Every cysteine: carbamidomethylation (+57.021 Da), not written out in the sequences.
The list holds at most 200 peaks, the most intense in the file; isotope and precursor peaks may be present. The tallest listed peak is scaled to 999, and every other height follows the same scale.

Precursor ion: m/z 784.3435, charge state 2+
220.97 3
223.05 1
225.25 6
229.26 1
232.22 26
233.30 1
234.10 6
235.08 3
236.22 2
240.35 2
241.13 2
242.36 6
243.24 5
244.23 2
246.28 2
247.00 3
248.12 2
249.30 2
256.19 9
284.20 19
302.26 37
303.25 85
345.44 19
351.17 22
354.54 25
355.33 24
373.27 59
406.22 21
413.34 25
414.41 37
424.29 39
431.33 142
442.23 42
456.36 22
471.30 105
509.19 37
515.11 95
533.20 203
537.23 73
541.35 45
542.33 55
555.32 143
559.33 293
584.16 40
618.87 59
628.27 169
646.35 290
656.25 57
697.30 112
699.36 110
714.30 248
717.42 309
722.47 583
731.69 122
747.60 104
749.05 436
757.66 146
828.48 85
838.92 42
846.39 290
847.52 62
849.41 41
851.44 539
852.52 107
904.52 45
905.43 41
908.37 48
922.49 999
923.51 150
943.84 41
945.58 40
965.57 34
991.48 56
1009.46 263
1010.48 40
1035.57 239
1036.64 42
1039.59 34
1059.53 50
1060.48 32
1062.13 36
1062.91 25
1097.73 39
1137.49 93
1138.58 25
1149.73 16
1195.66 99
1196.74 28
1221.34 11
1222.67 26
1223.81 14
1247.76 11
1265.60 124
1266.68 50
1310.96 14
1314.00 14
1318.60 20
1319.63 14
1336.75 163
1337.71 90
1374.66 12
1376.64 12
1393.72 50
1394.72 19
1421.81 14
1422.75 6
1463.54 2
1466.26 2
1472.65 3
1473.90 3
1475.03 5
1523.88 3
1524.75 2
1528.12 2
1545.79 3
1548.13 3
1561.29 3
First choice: [Acetyl]-SGDACIAEYQQAGR, probability 85%; else none of these, probability 15%
Molecular formula: C63H98N20O25S
Precursor error: -0.5 ppm
Intensity explained: 69%
Backbone bonds with an ion: 11 of 13
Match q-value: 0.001
Source protein: Bifunctional ligase/repressor BirA (birA, P06709)
Location: 103-116
Order not shown by the fragments: S1-D3
Matched peaks: 232.22 is y2; 302.26 is b3; 303.25 is y3; 373.27 is b4; 413.34 is y4-H2O; 431.33 is y4; 515.11 is b5-H2O; 533.20 is b5; 541.35 is y5-H2O; 542.33 is y5-NH3; 559.33 is y5; 628.27 is b6-H2O; 646.35 is b6; 699.36 is b7-H2O; 717.42 is b7; 722.47 is y6; 828.48 is b8-H2O; 846.39 is b8; 847.52 is b8 iso1; 851.44 is y7; 852.52 is y7 iso1; 904.52 is y8-H2O; 922.49 is y8; 923.51 is y8 iso1; 991.48 is b9-H2O; 1009.46 is b9; 1010.48 is b9 iso1; 1035.57 is y9; 1036.64 is y9 iso1; 1137.49 is b10; 1138.58 is b10 iso1; 1195.66 is y10; 1196.74 is y10 iso1; 1265.60 is b11; 1318.60 is b12-H2O; 1336.75 is b12; 1337.71 is b12 iso1; 1393.72 is b13; 1394.72 is b13 iso1

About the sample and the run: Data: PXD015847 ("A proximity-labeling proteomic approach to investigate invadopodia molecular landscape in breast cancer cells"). Taxonomy: Homo sapiens. BioID proximity biotinylation was used to map the in-cell neighbours of the invadopodia protein Tks5 in MDA-MB-231 breast cancer cells seeded on gelatin. Biotinylated proteins captured from cells expressing full-length Tks5-BirA*, PX-domain-deleted Tks5-BirA* (short form, not localized to invadopodia) or BirA* alone were compared by label-free quantification, with biological duplicates each injected three times. Sample details: strain: MDA-MB-231; material: cells; extract: avidin pulldown of biotinylated proteins. The peptides come from proteins digested with trypsin. MS used: LTQ Orbitrap Velos. MS2 resolution: low (0.5 m/z tolerance).